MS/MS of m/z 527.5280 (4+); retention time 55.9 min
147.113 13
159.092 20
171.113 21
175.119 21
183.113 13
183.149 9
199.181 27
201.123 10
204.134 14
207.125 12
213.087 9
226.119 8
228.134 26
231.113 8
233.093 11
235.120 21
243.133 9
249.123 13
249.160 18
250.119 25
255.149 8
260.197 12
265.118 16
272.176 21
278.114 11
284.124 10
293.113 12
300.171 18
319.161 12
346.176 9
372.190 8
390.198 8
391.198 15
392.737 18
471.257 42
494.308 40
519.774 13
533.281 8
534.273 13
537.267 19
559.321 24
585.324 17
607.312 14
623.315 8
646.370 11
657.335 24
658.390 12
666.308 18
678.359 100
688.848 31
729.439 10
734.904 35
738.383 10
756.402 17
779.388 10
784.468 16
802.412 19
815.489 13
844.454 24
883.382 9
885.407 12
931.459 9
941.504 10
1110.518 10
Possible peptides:
#1 INYLGAVYC(cam)THHALPHLK [50%]
#2 INYLGAVYC(cam)THHALPHIK [50%]
Precursor neutral mass: 2106.083 Da
Identified fragments, assuming the first:
- 147.113: y1
- 228.134: b2
- 260.197: y2
- 391.198: b3
- 494.308: y4
- 607.312: y10++
- 688.848: y11++
- 738.383: y12++
- 802.412: y14++
- 815.489: y7
Looks chimeric with: EFLEFADGK/2 at m/z 528.26, with y2 204.134, y3 319.161, y4 390.198, y5 537.267, y6 666.308, y7 779.388

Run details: The material is from Myxococcus xanthus DK 1622. Conditions of this sample: strain: DK1622 derivative. Peptides were generated by digestion with trypsin. Acquired on Q Exactive.